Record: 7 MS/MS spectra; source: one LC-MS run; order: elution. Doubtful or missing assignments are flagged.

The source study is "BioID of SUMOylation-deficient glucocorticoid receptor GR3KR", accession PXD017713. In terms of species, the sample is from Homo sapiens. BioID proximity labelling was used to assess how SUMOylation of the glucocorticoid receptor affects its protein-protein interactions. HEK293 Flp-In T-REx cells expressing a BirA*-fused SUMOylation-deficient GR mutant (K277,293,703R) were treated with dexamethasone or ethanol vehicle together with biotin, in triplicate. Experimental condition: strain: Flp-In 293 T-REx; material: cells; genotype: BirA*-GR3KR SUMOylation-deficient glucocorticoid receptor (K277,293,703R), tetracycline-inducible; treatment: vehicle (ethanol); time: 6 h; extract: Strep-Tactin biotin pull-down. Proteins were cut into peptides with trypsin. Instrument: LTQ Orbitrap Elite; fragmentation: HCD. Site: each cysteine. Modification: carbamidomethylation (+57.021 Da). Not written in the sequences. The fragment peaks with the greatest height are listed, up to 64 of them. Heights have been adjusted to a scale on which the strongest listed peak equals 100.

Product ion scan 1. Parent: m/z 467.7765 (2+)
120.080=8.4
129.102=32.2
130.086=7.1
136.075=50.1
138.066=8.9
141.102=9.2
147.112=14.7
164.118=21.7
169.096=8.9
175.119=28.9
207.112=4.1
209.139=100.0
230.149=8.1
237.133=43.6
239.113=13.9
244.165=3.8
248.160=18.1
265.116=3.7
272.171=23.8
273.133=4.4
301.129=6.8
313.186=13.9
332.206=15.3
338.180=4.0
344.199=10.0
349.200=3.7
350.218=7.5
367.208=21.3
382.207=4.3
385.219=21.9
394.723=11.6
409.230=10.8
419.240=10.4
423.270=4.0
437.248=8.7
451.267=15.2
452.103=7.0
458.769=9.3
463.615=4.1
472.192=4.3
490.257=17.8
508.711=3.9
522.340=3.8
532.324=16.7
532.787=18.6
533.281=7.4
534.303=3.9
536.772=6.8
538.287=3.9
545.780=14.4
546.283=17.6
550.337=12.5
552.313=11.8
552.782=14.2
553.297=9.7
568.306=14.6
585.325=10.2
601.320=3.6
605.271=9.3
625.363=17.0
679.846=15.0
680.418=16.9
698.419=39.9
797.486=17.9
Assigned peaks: y1-18 = 129.102; y1-17 = 130.086; y1 = 147.112; a2 = 209.139; y2-18 = 230.149; b2 = 237.133; int. HT = 239.113; y2 = 248.160; b3-18 = 332.206; int. SIH = 338.180; b6(2+) = 344.199; b3 = 350.218; y3-18 = 367.208; y3 = 385.219; b7(2+) = 394.723; b4-18 = 419.240; b4 = 437.248; int. ISIH = 451.267; p-18(2+) = 458.769; a5 = 522.340; b5-18 = 532.324; b5 = 550.337; y5-17 = 568.306; y6 = 698.419; y7 = 797.486
Best match: HVISIHTK
Match probability: 0.99
Also possible: -
PTMs: none
Intensity explained: 52%

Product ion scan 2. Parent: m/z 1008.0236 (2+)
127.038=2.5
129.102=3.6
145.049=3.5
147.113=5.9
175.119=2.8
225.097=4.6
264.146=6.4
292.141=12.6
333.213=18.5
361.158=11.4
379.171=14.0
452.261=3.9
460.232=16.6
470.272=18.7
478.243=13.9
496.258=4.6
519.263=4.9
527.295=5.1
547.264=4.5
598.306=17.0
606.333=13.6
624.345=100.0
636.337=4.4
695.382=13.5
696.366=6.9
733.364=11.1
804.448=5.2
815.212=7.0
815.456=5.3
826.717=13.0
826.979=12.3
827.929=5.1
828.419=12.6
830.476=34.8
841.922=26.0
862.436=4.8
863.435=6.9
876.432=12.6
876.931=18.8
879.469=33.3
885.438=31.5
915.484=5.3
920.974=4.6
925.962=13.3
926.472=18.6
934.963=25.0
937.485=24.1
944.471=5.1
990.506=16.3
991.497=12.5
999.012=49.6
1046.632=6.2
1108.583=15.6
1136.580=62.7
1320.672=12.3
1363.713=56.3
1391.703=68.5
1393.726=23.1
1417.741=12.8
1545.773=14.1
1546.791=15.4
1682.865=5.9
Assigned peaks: y1-18 = 129.102; y1 = 147.113; int. HS = 225.097; int. PGH = 292.141; y3 = 333.213; int. PGHS = 379.171; y4-18 = 452.261; y4 = 470.272; int. PGHSV = 478.243; y5 = 527.295; int. PSAPGH = 547.264; b5 = 598.306; y6-18 = 606.333; y6 = 624.345; int. PLEAQP = 636.337; y7 = 695.382; b16(2+) = 841.922; y9-17 = 862.436; b17-18(2+) = 876.432; b17-17(2+) = 876.931; y9 = 879.469; b17(2+) = 885.438; y17(2+) = 915.484; b18-18(2+) = 925.962; b18(2+) = 934.963; b8 = 937.485; b9-18 = 990.506; b9-17 = 991.497; p-18(2+) = 999.012; a10 = 1108.583; b10 = 1136.580; b12 = 1320.672; a13 = 1363.713; b13 = 1391.703; y14 = 1417.741; b15 = 1545.773
Best match: GQQQRPLEAQPSAPGHSVK
Match probability: 0.99
Also possible: -
PTMs: none
Intensity explained: 75%
From protein: Myocardin-related transcription factor B (MRTFB, Q9ULH7)
Organism: Homo sapiens

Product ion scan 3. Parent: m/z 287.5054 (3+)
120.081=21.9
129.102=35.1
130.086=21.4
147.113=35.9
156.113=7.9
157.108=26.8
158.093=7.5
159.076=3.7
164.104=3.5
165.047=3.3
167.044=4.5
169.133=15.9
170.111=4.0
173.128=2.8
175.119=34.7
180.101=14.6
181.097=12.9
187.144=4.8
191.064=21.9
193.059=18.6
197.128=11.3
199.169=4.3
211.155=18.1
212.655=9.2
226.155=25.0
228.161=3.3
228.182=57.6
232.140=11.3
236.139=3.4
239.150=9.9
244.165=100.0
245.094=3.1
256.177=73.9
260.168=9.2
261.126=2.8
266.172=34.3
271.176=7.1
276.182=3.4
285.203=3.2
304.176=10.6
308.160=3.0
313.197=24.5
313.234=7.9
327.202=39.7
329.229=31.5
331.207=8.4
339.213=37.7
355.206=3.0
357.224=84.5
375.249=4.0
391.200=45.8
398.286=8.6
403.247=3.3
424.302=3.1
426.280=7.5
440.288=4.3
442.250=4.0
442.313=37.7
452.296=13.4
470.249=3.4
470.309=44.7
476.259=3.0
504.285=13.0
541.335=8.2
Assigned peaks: b2-17(2+) = 120.081; y1-18 = 129.102; y1-17 = 130.086; y1 = 147.113; b3-18(2+) = 170.111; y2-18 = 226.155; a2 = 228.182; b2-17 = 239.150; y2 = 244.165; int. M[Oxidation]P = 245.094; b2 = 256.177; int. IM[Oxidation] = 261.126; p-64(3+) = 266.172; y3-64 = 327.202; a3 = 329.229; b3-18 = 339.213; b3 = 357.224; y3 = 391.200; y4-64 = 440.288; a4 = 442.313; b4-18 = 452.296; b4 = 470.309; y4 = 504.285; y5-64 = 541.335
Best match: RVTIM[Oxidation]PK
Match probability: 0.99
Also possible: -
PTMs: oxidation on M5
Intensity explained: 68%

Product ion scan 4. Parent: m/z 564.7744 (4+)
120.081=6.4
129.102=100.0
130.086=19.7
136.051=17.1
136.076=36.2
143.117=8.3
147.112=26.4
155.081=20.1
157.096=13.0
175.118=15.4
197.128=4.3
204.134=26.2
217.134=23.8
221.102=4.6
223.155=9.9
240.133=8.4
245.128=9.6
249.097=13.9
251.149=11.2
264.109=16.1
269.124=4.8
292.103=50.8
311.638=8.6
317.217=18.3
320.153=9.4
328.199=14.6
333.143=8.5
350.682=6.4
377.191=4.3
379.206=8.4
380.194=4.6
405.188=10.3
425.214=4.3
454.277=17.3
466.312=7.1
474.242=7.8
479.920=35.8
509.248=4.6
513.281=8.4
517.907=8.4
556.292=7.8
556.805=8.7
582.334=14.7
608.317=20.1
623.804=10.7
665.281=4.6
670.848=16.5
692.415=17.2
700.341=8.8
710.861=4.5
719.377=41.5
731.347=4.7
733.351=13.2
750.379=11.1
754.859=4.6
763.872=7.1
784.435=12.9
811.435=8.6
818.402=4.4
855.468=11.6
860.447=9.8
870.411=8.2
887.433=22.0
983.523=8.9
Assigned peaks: no assignments
Best match: not identified

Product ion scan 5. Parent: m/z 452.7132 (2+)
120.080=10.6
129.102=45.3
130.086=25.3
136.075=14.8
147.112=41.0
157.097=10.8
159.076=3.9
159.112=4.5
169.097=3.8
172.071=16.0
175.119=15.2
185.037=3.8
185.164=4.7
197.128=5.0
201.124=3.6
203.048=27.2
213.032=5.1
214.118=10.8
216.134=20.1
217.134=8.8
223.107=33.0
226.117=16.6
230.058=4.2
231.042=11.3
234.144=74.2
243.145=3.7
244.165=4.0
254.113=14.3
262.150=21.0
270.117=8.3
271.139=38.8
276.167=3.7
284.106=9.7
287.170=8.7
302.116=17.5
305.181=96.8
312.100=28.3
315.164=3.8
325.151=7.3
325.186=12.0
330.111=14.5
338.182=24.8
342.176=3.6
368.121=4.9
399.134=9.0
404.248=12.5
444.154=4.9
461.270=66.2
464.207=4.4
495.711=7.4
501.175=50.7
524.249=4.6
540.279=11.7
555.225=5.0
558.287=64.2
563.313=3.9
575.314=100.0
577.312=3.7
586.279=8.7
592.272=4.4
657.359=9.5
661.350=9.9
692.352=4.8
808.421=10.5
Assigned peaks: no assignments
Best match: no confident match

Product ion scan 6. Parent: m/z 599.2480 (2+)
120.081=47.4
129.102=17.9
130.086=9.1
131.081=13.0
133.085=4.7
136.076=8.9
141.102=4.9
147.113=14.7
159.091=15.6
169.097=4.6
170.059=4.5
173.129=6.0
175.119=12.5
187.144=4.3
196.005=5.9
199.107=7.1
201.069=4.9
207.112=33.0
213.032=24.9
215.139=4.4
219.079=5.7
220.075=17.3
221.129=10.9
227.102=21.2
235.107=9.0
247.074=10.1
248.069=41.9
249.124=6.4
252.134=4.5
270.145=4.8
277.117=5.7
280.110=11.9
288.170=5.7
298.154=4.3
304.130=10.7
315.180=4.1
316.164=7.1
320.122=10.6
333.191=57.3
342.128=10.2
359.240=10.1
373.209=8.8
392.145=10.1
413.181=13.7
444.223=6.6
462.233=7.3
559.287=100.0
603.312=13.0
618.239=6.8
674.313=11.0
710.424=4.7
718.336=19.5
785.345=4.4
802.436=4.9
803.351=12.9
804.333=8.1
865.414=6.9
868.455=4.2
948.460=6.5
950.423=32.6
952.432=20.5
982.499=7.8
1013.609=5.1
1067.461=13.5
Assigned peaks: imm. F = 120.081; y1-18 = 129.102; y1-17 = 130.086; y1 = 147.113; imm. W = 159.091; int. PE-28 = 199.107; a2 = 220.075; int. PE = 227.102; b2 = 248.069; int. FE-28 = 249.124; int. FE = 277.117; y2-18 = 315.180; y2-17 = 316.164; y2 = 333.191; int. EDP = 342.128; int. FED = 392.145; int. PEW = 413.181; y3-18 = 444.223; y3 = 462.233; y4 = 559.287; y5 = 674.313; y6-18 = 785.345; y6 = 803.351; y7 = 950.423
Best match: SCFEDPEWK
Match probability: 0.99
Also possible: -
PTMs: only the fixed ones
Intensity explained: 57%
From protein: Myb-binding protein 1A (MYBBP1A, Q9BQG0)
Organism: Homo sapiens

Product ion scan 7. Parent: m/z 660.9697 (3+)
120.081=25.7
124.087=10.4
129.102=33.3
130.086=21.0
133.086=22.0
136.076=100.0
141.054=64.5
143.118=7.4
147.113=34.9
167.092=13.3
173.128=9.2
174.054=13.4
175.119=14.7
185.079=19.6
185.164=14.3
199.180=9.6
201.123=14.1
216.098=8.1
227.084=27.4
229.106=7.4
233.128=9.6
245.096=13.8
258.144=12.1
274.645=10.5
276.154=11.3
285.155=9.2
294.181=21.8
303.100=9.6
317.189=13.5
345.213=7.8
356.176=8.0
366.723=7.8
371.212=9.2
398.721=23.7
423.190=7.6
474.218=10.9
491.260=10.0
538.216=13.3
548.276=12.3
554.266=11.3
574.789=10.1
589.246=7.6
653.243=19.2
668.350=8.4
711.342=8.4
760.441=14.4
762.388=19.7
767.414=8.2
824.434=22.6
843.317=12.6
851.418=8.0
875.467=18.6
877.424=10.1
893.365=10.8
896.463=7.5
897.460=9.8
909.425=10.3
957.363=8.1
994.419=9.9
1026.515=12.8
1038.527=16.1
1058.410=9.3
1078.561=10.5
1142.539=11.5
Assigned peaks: no assignments
Best match: none found